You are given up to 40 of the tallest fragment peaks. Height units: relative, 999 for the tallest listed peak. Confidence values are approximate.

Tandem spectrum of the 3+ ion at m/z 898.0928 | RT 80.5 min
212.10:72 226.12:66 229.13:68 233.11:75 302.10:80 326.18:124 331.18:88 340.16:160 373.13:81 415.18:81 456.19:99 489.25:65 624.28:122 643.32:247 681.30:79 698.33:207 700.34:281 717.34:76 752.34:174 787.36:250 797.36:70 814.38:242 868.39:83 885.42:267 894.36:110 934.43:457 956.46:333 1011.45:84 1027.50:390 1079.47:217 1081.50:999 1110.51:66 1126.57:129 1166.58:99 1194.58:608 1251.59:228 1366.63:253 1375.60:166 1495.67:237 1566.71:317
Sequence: RGTEDLDFFIGDEAVAAANGPGYGLH
Reliability: 0.99
Mods: none
Molecular formula: C119H174N32O40
Monoisotopic mass: 2691.2565 Da
Error: +0.0 ppm
Matched intensity: 78%
Protein's organism: Sordaria macrospora
Precursor neutral mass: 2691.257 Da
Order taken from the database: R1-D7, P21-G22, G24-H26
Peaks accounted for:
212.10 72 int. GPG
226.12 66 ?
229.13 68 ?
233.11 75 ?
302.10 80 int. GDE
326.18 124 y(3)
331.18 88 ?
340.16 160 int. ANGP
373.13 81 int. GDEA
415.18 81 int. IGDE
456.19 99 ?
489.25 65 y(4)
624.28 122 ?
643.32 247 y(6)
681.30 79 ?
698.33 207 ?
700.34 281 y(7)
717.34 76 ?
752.34 174 ?
787.36 250 b(7)
797.36 70 y(8)-NH3
814.38 242 y(8)
868.39 83 y(9)-NH3
885.42 267 y(9)
894.36 110 ?
934.43 457 b(8)
956.46 333 y(10)
1011.45 84 ?
1027.50 390 y(11)
1079.47 217 ?
1081.50 999 b(9)
1110.51 66 ?
1126.57 129 y(12)
1166.58 99 a(10)
1194.58 608 b(10)
1251.59 228 b(11)
1366.63 253 b(12)
1375.60 166 ?
1495.67 237 b(13)
1566.71 317 b(14)

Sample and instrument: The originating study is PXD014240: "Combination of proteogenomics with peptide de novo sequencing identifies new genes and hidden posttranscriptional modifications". Source species: Sordaria macrospora. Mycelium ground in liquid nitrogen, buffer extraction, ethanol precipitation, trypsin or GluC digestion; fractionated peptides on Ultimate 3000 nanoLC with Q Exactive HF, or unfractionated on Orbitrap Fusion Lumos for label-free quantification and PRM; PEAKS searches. Experimental condition: strain: R19027 (wild type); genotype: wild type; genome: PRJNA391581; material: mycelium; time: 7 days; medium: BMM liquid medium; method: trypsin digestion, pH 8. Proteins were subjected to digestion with trypsin.